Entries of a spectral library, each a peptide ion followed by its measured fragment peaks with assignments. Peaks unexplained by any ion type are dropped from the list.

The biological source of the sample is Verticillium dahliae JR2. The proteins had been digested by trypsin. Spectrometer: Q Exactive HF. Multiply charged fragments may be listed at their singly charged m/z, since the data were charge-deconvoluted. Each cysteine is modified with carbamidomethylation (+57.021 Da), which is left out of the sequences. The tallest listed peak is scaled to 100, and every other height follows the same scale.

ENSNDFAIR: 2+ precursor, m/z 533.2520
m/z:84.045, intensity:48, label:imm. E-H2O
m/z:86.097, intensity:70, label:imm. L/I
m/z:88.040, intensity:6, label:imm. D
m/z:102.055, intensity:26, label:a1
m/z:120.081, intensity:27, label:imm. F
m/z:175.119, intensity:100, label:y1
m/z:202.082, intensity:7, label:NS internal
m/z:216.097, intensity:6, label:a2
m/z:226.083, intensity:51, label:b2-H2O
m/z:244.092, intensity:8, label:b2
m/z:271.177, intensity:8, label:y2-NH3
m/z:288.203, intensity:60, label:y2
m/z:313.112, intensity:12, label:b3-H2O
m/z:359.240, intensity:99, label:y3
m/z:506.309, intensity:89, label:y4
m/z:542.182, intensity:12, label:b5-H2O
m/z:621.336, intensity:63, label:y5
m/z:718.347, intensity:9, label:y6-NH3
m/z:735.374, intensity:24, label:y6
m/z:805.380, intensity:8, label:y7-NH3
m/z:822.410, intensity:60, label:y7
Match confidence: confident, 99%

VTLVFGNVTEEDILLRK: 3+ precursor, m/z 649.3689
m/z:173.129, intensity:26, label:a2
m/z:183.113, intensity:27, label:b2-H2O
m/z:185.165, intensity:20, label:LV-CO internal
m/z:187.145, intensity:18, label:TL-CO internal
m/z:197.129, intensity:7, label:TL-H2O internal
m/z:201.124, intensity:23, label:b2
m/z:213.160, intensity:8, label:LV internal
m/z:215.139, intensity:35, label:TL internal
m/z:219.149, intensity:15, label:VF-CO internal
m/z:247.144, intensity:8, label:VF internal
m/z:296.198, intensity:40, label:b3-H2O
m/z:303.213, intensity:5, label:y2
m/z:314.207, intensity:9, label:b3
m/z:319.140, intensity:18, label:FGN internal
m/z:416.298, intensity:6, label:y3
m/z:418.207, intensity:4, label:VFGN internal
m/z:529.380, intensity:9, label:y4
m/z:642.458, intensity:13, label:y5
m/z:693.871, intensity:6, label:y12^2
m/z:731.400, intensity:4, label:b7
m/z:757.491, intensity:15, label:y6
m/z:767.418, intensity:24, label:y13^2
m/z:816.943, intensity:7, label:y14^2
m/z:886.529, intensity:22, label:y7
m/z:1015.575, intensity:34, label:y8
m/z:1116.624, intensity:100, label:y9
m/z:1215.694, intensity:15, label:y10
m/z:1386.744, intensity:15, label:y12
m/z:1533.831, intensity:6, label:y13
Match confidence: confident, 99%

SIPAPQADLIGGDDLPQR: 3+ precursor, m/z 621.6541
m/z:171.112, intensity:3, label:IG internal
m/z:173.128, intensity:49, label:a2
m/z:175.119, intensity:20, label:y1
m/z:201.124, intensity:11, label:b2
m/z:226.119, intensity:22, label:PQ internal
m/z:230.080, intensity:5, label:GGD internal
m/z:280.167, intensity:3, label:b3-H2O
m/z:297.156, intensity:5, label:APQ internal
m/z:383.203, intensity:6, label:y3-NH3
m/z:400.231, intensity:29, label:y3
m/z:412.184, intensity:20, label:PQAD internal
m/z:513.315, intensity:22, label:y4
m/z:525.267, intensity:5, label:PQADL internal
m/z:580.271, intensity:20, label:PAPQAD internal
m/z:628.340, intensity:8, label:y5
m/z:665.367, intensity:5, label:b7
m/z:800.389, intensity:12, label:y7
m/z:857.412, intensity:100, label:y8
m/z:970.497, intensity:7, label:y9
Match confidence: fairly confident, 90%

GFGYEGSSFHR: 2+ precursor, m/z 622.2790
m/z:102.056, intensity:2, label:imm. E
m/z:110.072, intensity:5, label:imm. H
m/z:120.081, intensity:49, label:imm. F
m/z:136.076, intensity:45, label:imm. Y
m/z:158.093, intensity:2, label:y1-NH3
m/z:175.119, intensity:24, label:y1
m/z:177.102, intensity:61, label:a2
m/z:187.072, intensity:2, label:EG internal
m/z:193.097, intensity:37, label:GY-CO internal
m/z:205.097, intensity:29, label:b2
m/z:221.092, intensity:14, label:GY internal
m/z:262.118, intensity:32, label:b3
m/z:265.117, intensity:4, label:YE-CO internal
m/z:293.113, intensity:4, label:YE internal
m/z:312.178, intensity:10, label:y2
m/z:345.670, intensity:1, label:y6^2
m/z:401.184, intensity:8, label:y7-H2O^2
m/z:410.191, intensity:4, label:y7^2
m/z:459.246, intensity:6, label:y3
m/z:511.228, intensity:1, label:y9-H2O^2
m/z:520.233, intensity:4, label:y9^2
m/z:546.277, intensity:13, label:y4
m/z:633.309, intensity:15, label:y5
m/z:672.325, intensity:2, label:y6-H2O
m/z:673.307, intensity:5, label:y6-NH3
m/z:690.332, intensity:100, label:y6
m/z:801.359, intensity:15, label:y7-H2O
m/z:819.375, intensity:84, label:y7
m/z:982.428, intensity:9, label:y8
m/z:1021.446, intensity:1, label:y9-H2O
m/z:1039.458, intensity:49, label:y9
Match confidence: confident, 99%

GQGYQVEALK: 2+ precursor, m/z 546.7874
m/z:84.045, intensity:10, label:imm. E-H2O
m/z:84.082, intensity:12, label:imm. K-NH3
m/z:86.097, intensity:30, label:imm. L/I
m/z:129.103, intensity:16, label:y1-H2O
m/z:136.076, intensity:40, label:imm. Y
m/z:147.113, intensity:38, label:y1
m/z:169.061, intensity:67, label:b2-NH3
m/z:186.087, intensity:53, label:b2
m/z:243.109, intensity:17, label:b3
m/z:300.154, intensity:10, label:VEA internal
m/z:331.235, intensity:18, label:y3
m/z:349.152, intensity:10, label:QGY internal
m/z:460.277, intensity:28, label:y4
m/z:559.344, intensity:39, label:y5
m/z:670.377, intensity:13, label:y6-NH3
m/z:687.407, intensity:18, label:y6
m/z:850.460, intensity:8, label:y7
m/z:907.486, intensity:100, label:y8
Match confidence: confident, 99%

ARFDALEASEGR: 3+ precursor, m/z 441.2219
m/z:102.055, intensity:22, label:imm. E
m/z:112.087, intensity:2, label:imm. R-NH3
m/z:120.081, intensity:33, label:imm. F
m/z:158.093, intensity:8, label:y1-NH3
m/z:175.119, intensity:21, label:y1
m/z:189.086, intensity:2, label:SE-CO internal
m/z:211.119, intensity:7, label:b2-NH3
m/z:215.114, intensity:9, label:y2-NH3
m/z:217.082, intensity:2, label:SE internal
m/z:232.140, intensity:34, label:y2
m/z:361.182, intensity:19, label:y3
m/z:430.208, intensity:2, label:y4-H2O
m/z:448.214, intensity:51, label:y4
m/z:473.218, intensity:2, label:b4-NH3
m/z:490.241, intensity:69, label:b4
m/z:501.243, intensity:3, label:y5-H2O
m/z:519.252, intensity:69, label:y5
m/z:533.283, intensity:10, label:a5
m/z:561.278, intensity:100, label:b5
m/z:630.284, intensity:21, label:y6-H2O
m/z:646.370, intensity:15, label:a6
m/z:648.294, intensity:42, label:y6
m/z:674.362, intensity:47, label:b6
m/z:775.409, intensity:7, label:a7
m/z:803.404, intensity:22, label:b7
Match confidence: confident, 99%